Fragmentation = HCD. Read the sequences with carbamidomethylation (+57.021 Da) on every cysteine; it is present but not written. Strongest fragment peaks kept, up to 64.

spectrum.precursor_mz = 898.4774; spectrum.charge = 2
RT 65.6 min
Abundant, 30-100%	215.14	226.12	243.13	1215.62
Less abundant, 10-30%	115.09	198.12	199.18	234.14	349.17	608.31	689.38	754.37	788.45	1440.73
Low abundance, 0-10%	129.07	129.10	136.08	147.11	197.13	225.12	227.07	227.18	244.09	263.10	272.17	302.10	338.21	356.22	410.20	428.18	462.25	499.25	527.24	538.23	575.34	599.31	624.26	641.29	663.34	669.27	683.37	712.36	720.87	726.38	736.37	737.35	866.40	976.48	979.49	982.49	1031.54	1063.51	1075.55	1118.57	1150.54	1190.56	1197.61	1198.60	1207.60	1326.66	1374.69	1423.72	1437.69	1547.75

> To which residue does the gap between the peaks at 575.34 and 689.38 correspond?
The gap amounts to 114.04; the matching residue is asparagine (N) at residue mass 114.04.

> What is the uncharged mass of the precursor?
1794.940 Da = 2 × (m/z − 1.00728).

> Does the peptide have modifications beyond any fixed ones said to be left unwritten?
No, there is none to report.

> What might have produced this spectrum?
ELIPQPSNEVNLLDSK - firm

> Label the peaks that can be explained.
y1-H2O	129.10
y1	147.11
int(PQ-CO)	198.12
int(LI-CO)	199.18
a2	215.14
b2-H2O	225.12
int(PQ)	226.12
int(LI)	227.18
y2	234.14
b2	243.13
int(NE)	244.09
b3-H2O	338.21
y3	349.17
b3	356.22
int(PQPS)	410.20
int(PSNE)	428.18
y4	462.25
int(PSNEV)	527.24
y5	575.34
y11-H2O 2+	599.31
y11 2+	608.31
int(PSNEVN)	641.29
y12-H2O 2+	663.34
y6	689.38
y13-NH3 2+	712.36
y13 2+	720.87
y7	788.45
y9	1031.54
y10	1118.57
y11-H2O	1197.61
y11-NH3	1198.60
y11	1215.62
y12-NH3	1326.66
y13-NH3	1423.72
y13	1440.73

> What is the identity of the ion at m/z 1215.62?
Ion y11 is the peak at m/z 1215.62: the last 11 residues (PSNEVNLLDSK), charge 1+.

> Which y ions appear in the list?
y1, y2, y3, y4, y5, y6, y7, y9, y10, y11 and y13.